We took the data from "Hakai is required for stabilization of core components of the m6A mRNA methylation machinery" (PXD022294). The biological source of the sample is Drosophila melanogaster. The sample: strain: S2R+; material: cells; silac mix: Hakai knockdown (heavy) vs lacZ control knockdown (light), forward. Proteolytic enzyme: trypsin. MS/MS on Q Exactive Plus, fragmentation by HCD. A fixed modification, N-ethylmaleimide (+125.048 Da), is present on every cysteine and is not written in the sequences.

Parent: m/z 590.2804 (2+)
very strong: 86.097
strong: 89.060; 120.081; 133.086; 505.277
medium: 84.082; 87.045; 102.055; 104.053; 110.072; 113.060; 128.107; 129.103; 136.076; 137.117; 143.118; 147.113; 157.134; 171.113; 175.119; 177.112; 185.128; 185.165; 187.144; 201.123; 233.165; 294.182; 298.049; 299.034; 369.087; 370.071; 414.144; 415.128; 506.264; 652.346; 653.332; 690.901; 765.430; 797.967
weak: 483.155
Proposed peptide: CN[Deamidated]ALFPNFK
Est. probability: 99%
Molecular formula: C55H78N12O15S
Theoretical neutral mass: 1178.5430 Da
Precursor mass error: +2.7 ppm
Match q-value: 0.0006
Source protein: Replication protein A 70 kDa DNA-binding subunit (RPA1, Q24492)
Protein positions: 486-494
Organism: Drosophila melanogaster
Precursor neutral mass: 1178.546 Da
Residues the ladder does not order: C1-A3, P6-N7
Peak labels: y1+ +K 147.113 | y2+ +F 294.182 | y4+ +PN 505.277 | y5+ +F 652.346 | y6+ +L 765.430 | b3+ +CN[Deamidated]A 415.128 | y1-H2O+ 129.103 | Imm-K-NH3 84.082 | Imm-L/I 86.097 | Imm-F 120.081